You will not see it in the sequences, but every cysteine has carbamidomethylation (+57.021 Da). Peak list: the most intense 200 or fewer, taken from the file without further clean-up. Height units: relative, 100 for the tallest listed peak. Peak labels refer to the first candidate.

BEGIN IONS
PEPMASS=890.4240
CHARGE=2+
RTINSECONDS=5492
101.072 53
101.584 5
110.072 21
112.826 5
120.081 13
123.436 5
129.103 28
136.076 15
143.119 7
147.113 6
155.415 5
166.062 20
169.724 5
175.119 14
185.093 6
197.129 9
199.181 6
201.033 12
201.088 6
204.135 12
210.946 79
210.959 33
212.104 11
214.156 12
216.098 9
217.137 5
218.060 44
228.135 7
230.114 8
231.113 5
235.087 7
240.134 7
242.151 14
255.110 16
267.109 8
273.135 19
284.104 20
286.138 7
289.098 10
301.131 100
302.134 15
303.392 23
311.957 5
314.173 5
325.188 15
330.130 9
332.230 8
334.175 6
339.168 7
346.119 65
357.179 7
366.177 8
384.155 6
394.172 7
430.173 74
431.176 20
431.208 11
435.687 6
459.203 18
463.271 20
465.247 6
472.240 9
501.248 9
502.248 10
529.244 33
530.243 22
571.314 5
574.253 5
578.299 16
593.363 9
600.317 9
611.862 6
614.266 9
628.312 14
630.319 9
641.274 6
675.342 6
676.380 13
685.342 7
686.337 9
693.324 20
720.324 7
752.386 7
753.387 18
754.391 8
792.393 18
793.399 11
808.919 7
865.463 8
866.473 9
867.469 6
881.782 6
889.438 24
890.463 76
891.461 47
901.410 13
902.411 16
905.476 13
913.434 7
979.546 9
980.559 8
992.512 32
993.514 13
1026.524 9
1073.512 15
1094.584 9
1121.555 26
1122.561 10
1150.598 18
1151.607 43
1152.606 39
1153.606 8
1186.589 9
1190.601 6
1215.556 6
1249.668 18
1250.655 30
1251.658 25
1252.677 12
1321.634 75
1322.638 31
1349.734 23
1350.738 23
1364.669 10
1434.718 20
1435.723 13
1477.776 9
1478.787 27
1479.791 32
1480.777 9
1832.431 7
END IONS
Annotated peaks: 147.113 is y(1)+ +K, 204.135 is y(2)+ +G, 332.230 is y(3)+ +K, 463.271 is y(4)+ +M, 578.299 is y(5)+ +D, 693.324 is y(6)+ +D, 792.393 is y(7)+ +V, 905.476 is y(8)+ +L, 992.512 is y(9)+ +S, 1121.555 is y(10)+ +E, 1321.634 is y(12)+ +AE, 1434.718 is y(13)+ +I, 218.060 is b(2)+ +GC, 346.119 is b(3)+ +Q, 459.203 is b(4)+ +I, 129.103 is y(1)-H2O+, 641.274 is b(6)-H2O+, 431.208 is a(4)+, 314.173 is internal-IAE, 330.130 is internal-AEE, 101.072 is imm Q, 793.399 is y(7)+ 13C, 993.514 is y(9)+ 13C, 1122.561 is y(10)+ 13C, 1322.638 is y(12)+ 13C, 1435.723 is y(13)+ 13C
First choice: GCQIAEESLVDDMKGK
ID confidence: 99%
Next best: -
Chemical formula: C72H122N20O28S2; Share of listed intensity explained: 27%; Bonds covered: 13 of 15; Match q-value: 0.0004; Protein: Glutamate dehydrogenase, mitochondrial (Gdh, P54385); Residues: 68-83; Precursor neutral mass: 1778.833 Da

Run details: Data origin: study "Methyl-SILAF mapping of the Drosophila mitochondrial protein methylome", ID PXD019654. The sample was obtained from Drosophila melanogaster. The sample was digested using trypsin. For these spectra the fragmentation method was HCD.